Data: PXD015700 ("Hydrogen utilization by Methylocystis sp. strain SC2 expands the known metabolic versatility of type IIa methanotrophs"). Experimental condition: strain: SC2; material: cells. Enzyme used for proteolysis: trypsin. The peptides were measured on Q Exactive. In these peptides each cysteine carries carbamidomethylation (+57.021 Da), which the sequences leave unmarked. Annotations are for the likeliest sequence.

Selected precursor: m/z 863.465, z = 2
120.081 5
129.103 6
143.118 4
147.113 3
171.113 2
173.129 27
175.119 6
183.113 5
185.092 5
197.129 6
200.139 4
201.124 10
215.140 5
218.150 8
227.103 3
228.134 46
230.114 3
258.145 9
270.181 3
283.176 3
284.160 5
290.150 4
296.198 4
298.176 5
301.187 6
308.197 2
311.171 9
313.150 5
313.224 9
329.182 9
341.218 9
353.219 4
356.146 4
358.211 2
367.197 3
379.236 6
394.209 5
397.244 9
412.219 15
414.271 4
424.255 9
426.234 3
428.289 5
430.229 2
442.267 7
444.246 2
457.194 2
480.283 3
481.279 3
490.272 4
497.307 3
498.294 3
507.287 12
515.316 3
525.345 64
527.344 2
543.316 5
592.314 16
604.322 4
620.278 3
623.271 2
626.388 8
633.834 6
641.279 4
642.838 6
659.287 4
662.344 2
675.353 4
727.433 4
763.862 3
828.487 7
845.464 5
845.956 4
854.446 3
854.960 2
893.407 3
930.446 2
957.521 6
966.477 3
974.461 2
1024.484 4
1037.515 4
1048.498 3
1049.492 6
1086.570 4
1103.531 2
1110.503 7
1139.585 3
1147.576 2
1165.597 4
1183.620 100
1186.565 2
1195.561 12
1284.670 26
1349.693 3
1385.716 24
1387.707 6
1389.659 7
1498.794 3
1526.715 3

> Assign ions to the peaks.
y11 = 1183.620, y5 = 525.345, b3 = 228.134, y12 = 1284.670, y13 = 1385.716, y11++ = 592.314, y2-NH3 = 201.124, y3-H2O = 313.224, b5-H2O = 424.255, b4 = 341.218, y2 = 218.150, y6 = 626.388, b5 = 442.267, y8 = 828.487, y12++ = 642.838, int. PPIA = 379.236, y9 = 957.521, int. LT-H2O = 197.129, y1-H2O = 129.103, y12-H2O++ = 633.834, b6 = 543.316, int. LT = 215.140, y4 = 428.289, y10 = 1086.570, int. PEETTT = 659.287, y7 = 727.433, int. PEE = 356.146, a3 = 200.139, a5 = 414.271, a6 = 515.316, int. GVL = 270.181, y1 = 147.113, y14 = 1498.794, int. PE = 227.103, int. TPEE = 457.194, prec-NH3++ = 854.960, int. PPI = 308.197

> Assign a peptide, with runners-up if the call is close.
AGVLTTPEETTTPPIAK (prob. 0.99)

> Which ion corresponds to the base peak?
m/z 1183.620, ion y11, the last 11 residues (PEETTTPPIAK), charge 1+.

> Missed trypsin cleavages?
There are none.